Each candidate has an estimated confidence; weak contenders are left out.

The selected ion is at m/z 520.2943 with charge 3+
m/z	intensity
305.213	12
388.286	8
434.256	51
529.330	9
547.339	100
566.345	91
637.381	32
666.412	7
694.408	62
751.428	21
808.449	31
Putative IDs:
* (tmtpro)-EIFGGNADK(tmtpro)	99%
Elemental formula: C57[13C]14H113N13[15N]4O21
Monoisotopic mass: 1557.8648 Da
Intensity explained: 98%
Backbone bonds with an ion: 7 of 8
Protein: Myoferlin (MYOF, Q9NZM1)
Organism: Homo sapiens
Precursor neutral mass: 1557.861 Da
Order not shown by the fragments: D8-K9
Assigned peaks: 305.213 (cleaved tag) | 434.256 (b1) | 529.330 (b2-H2O) | 547.339 (b2) | 566.345 (y2) | 637.381 (y3) | 666.412 (a3) | 694.408 (b3) | 751.428 (b4) | 808.449 (b5)

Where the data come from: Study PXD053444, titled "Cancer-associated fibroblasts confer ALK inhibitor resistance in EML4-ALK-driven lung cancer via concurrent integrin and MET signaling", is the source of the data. Sample: Homo sapiens. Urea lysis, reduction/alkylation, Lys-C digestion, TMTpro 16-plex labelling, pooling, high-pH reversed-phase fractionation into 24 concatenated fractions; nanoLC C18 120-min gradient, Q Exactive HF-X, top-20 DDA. The sample: run type: fraction series; extract: whole proteome (no phospho-enrichment); tmt channels: vehicle (DMSO) or ALK inhibitor (AL1), monoculture or coculture with fibroblasts, 4 replicates each; fraction: 15.